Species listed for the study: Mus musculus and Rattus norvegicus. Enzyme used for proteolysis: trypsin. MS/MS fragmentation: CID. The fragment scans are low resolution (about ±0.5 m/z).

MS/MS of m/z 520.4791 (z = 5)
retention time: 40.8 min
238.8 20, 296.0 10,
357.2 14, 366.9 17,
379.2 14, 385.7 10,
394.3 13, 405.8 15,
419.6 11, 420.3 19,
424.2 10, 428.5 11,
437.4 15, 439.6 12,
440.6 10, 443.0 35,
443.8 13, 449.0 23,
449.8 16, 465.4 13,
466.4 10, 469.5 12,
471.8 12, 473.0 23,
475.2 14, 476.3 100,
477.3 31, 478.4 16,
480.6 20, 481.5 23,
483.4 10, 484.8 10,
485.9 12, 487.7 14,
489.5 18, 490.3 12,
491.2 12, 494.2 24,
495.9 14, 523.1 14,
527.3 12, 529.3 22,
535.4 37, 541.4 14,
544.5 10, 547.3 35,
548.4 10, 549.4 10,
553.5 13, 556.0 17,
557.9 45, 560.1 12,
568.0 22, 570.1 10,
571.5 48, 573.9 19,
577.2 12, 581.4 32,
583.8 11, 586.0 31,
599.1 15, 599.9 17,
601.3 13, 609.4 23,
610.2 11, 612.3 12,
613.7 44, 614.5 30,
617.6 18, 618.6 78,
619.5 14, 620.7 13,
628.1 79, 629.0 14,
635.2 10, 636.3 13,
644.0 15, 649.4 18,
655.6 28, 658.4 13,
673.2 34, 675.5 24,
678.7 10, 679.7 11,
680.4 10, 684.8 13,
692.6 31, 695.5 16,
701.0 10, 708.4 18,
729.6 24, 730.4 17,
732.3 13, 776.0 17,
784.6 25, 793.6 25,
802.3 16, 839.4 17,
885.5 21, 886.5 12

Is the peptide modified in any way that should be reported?
No, none.

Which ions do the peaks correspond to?
379.2 = y3; 476.3 = y4; 477.3 = y4 13C; 547.3 = y5; 548.4 = y5 13C; 557.9 = b9^2; 571.5 = y11^2; 628.1 = y12^2; 673.2 = b11^2; 675.5 = y6; 692.6 = y13^2; 729.6 = b12^2; 793.6 = b14^2; 885.5 = y8; 886.5 = y8 13C

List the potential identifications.
- KLQQHNMPHTELGAKPLQAPGFR (0.99)